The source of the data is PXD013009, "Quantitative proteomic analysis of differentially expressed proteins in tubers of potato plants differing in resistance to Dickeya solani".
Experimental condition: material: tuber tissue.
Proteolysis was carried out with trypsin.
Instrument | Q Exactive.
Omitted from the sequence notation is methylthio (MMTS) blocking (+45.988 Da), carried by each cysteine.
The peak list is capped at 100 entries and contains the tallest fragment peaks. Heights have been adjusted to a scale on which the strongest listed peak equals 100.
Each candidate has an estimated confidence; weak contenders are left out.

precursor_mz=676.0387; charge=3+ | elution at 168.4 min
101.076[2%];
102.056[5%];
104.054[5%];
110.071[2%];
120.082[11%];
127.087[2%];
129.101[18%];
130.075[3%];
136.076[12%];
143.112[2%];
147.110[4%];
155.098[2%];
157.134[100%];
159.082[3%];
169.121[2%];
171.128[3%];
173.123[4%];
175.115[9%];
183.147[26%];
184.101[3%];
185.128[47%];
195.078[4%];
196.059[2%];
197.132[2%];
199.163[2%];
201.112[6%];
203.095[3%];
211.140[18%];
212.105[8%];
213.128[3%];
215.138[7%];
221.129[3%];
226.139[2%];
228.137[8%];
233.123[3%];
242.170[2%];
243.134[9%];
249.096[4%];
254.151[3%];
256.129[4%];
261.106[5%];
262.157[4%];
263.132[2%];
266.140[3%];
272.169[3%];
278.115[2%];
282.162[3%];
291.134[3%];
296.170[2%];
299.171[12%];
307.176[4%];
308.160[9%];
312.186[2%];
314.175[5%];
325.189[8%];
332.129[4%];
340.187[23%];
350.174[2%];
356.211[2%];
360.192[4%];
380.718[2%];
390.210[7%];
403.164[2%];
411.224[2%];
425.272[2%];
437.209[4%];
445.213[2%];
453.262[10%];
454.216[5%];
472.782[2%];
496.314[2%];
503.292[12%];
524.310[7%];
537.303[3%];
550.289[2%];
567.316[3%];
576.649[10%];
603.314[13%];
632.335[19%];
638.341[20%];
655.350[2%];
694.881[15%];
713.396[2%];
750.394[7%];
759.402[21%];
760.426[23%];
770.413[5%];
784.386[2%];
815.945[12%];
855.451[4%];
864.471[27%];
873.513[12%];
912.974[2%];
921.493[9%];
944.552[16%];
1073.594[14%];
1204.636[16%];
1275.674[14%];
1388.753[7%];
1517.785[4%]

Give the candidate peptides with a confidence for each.
AINPLELAMEALKEIQSR
Match confidence: 0.99

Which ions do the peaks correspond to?
- 102.06: imm(E)
- 104.05: imm(M)
- 157.13: a2
- 185.13: b2
- 212.11: int(NP)
- 215.14: int(LE-CO)
- 243.13: int(LE)
- 299.17: b3
- 308.16: y5-NH3(2+)
- 325.19: int(INP)
- 332.13: int(AME)
- 340.19: int(PLE)
- 380.72: y6(2+)
- 390.21: y3
- 403.16: int(AMEA)
- 445.21: int(ELAM)
- 472.78: y8(2+)
- 503.29: y4
- 524.31: int(PLELA)
- 537.30: y9(2+)
- 576.65: y15(3+)
- 632.34: y5
- 655.35: int(PLELAM)
- 694.88: y12(2+)
- 750.39: y13-H2O(2+)
- 759.40: y13(2+)
- 760.43: y6
- 815.95: y14(2+)
- 864.47: y15(2+)
- 873.51: y7
- 912.97: y16-NH3(2+)
- 921.49: y16(2+)
- 944.55: y8
- 1073.59: y9
- 1204.64: y10
- 1275.67: y11
- 1388.75: y12
- 1517.79: y13